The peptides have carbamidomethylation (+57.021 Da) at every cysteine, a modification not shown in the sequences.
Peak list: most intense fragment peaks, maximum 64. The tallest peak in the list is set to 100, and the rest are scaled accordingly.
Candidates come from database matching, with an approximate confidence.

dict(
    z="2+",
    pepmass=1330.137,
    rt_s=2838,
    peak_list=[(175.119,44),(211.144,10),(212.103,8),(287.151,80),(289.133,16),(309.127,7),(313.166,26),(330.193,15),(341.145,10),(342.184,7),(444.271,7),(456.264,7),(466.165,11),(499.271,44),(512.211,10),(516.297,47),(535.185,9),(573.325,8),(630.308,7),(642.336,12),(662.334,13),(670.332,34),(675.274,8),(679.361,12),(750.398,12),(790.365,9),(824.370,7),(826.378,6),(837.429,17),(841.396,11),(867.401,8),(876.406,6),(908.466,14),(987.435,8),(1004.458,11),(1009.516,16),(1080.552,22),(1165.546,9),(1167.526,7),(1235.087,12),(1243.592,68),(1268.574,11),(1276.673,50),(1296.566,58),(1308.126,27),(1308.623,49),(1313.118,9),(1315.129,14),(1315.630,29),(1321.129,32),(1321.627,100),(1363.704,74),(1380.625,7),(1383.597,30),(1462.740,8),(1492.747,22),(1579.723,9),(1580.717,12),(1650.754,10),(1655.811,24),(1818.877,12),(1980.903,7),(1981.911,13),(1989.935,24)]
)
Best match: (+26)-FRPNEGNYYESPVATASAYPLMR [90%]
Modifications: an acetaldehyde adduct on the N-terminus; Share of listed intensity explained: 79%; Bond coverage: 16 of 22; From protein: RagB/SusD family nutrient uptake outer membrane protein (CUB97_06185, A0A2M8M9H4); Precursor neutral mass: 2658.259 Da; Residues whose order the peaks leave open: P3-E5, G6-N7, P12-V13, P20-M22
Peak assignments:
ion	m/z
y1	175.119
y4	516.297
y5	679.361
y6	750.398
y7	837.429
y8	908.466
y9	1009.516
y10	1080.552
y12	1276.673
y13	1363.704
y14	1492.747
y15	1655.811
y16	1818.877
y18	1989.935
y21²⁺	1165.546
y22²⁺	1243.592
b2	330.193
b5	670.332
b7	841.396
b8	1004.458
b9	1167.526
b10	1296.566
b11	1383.597
b13	1579.723
b13²⁺	790.365
b14	1650.754
b15²⁺	876.406
b18	1980.903
y2-NH3	289.133
y4-NH3	499.271
y5-NH3	662.334
y22-NH3²⁺	1235.087
b2-NH3	313.166
b7-NH3	824.370
b8-NH3	987.435
b15-H2O²⁺	867.401
a5	642.336
a10	1268.574
prec-H2O²⁺	1321.129
prec-NH3²⁺	1321.627
internal-PL	211.144
internal-PN	212.103
internal-PNE	341.145
internal-PLM	342.184
internal-PNEGN	512.211
internal-PNEGNY	675.274
b13+i	1580.717
b18+i	1981.911

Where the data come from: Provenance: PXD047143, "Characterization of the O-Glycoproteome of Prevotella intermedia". The sample is from Prevotella intermedia ATCC 25611 = DSM 20706. Sample conditions: strain: ATCC 25611. Digestion enzyme: trypsin. The measurements were made on Orbitrap Fusion Lumos.